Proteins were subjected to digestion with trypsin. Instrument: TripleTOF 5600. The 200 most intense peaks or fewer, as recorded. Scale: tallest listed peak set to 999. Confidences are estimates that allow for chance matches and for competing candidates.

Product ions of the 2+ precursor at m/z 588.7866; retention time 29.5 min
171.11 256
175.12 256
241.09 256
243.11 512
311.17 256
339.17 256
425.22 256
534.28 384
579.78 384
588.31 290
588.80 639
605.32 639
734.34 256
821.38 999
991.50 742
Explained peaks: 175.12 is y1 +R, 534.28 is y4 +MLD, 605.32 is y5 +A, 734.34 is y6 +E, 821.38 is y7 +S, 991.50 is y9 +GL, 243.11 is b3 +ANG, 339.17 is b4-NH3, 425.22 is b5-H2O, 579.78 is p-H2O^2, 171.11 is int(GL)
Sequences that fit:
1) ANGLSEAMLDR (0.99)
PTMs: none | Monoisotopic mass: 1175.5605 Da | Mass error: -1.5 ppm | Bond coverage: 7 of 10 | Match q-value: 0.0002 | Protein's organism: Escherichia coli | Neutral mass: 1175.559 Da | Order taken from the database: A1-N2, M8-D10